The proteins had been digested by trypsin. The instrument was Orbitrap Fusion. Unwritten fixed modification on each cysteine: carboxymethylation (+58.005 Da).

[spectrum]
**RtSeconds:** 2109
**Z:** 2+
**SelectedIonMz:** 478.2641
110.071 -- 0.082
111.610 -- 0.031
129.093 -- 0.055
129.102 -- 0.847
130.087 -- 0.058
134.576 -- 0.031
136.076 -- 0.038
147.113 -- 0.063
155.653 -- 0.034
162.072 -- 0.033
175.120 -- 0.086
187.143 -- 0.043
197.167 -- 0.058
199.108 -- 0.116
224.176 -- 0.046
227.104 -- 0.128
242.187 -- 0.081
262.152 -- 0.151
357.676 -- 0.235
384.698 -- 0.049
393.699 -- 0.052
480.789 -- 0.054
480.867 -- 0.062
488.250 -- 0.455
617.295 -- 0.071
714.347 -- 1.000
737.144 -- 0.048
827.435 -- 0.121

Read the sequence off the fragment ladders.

Taking the precursor at m/z 478.2641 with its charge of 2+, we get a neutral mass of 954.514 Da.

y ions, from the C-terminus, starting at water plus a proton (19.018):
y1 175.120: +156.102 = R
y2 262.152: +87.032 = S
y4 488.250: +226.098 = a gap that fits E + P (order open)
y5 617.295: +129.045 = E
y6 714.347: +97.052 = P
y7 827.435: +113.088 = L/I
Last y ion to whole peptide (MH+): 128.09 = K

Together the steps give KLPE[gap 226.098]SR, with each open stretch written as its mass. L = Leu or Ile.

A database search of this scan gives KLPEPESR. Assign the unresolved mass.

226.098 = PE (calculated 226.095)
The whole peptide comes to 954.513 Da, against 954.514 measured.

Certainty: high, 99%
Peak identities: 175.120: y1, 199.108: int(PE-CO), 224.176: b2-H2O, 227.104: int(PE), 242.187: b2, 262.152: y2, 357.676: y6++, 488.250: y4, 617.295: y5, 714.347: y6, 827.435: y7